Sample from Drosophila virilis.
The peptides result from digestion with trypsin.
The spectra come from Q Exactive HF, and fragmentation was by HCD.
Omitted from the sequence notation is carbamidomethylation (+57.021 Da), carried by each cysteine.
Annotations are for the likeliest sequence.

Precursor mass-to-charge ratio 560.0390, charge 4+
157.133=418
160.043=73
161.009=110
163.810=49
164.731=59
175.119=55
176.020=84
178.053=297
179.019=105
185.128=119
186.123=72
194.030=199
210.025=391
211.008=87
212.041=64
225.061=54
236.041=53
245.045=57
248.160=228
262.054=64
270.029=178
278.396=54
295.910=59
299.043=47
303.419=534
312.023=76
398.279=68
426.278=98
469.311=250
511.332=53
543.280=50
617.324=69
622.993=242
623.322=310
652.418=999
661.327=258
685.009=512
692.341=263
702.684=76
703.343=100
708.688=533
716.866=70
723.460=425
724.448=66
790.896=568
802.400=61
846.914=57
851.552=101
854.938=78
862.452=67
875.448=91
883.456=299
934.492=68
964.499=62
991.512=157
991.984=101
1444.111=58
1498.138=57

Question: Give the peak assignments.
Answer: a2 at 157.133, b2 at 185.128, y2 at 248.160, y18+++ at 622.993, y18+++ isotope at 623.322, y19+++ at 661.327, y20+++ at 685.009, y6 at 692.341, y21+++ at 708.688, b15++ at 716.866, y15++ at 790.896, y16++ at 854.938, y8 at 862.452, y17++ at 883.456

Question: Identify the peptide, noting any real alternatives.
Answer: LAADTGKGGAREFTGLGNCLTK
P(correct): 99%
Could also be: -

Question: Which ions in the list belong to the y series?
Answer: y2, y6, y8, y15, y16, y17, y18, y19, y20 and y21.

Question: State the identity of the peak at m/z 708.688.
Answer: That's y21+++ at m/z 708.688, in other words the last 21 residues (AADTGKGGAREFTGLGNCLTK), charge 3+.

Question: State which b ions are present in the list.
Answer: b2 and b15.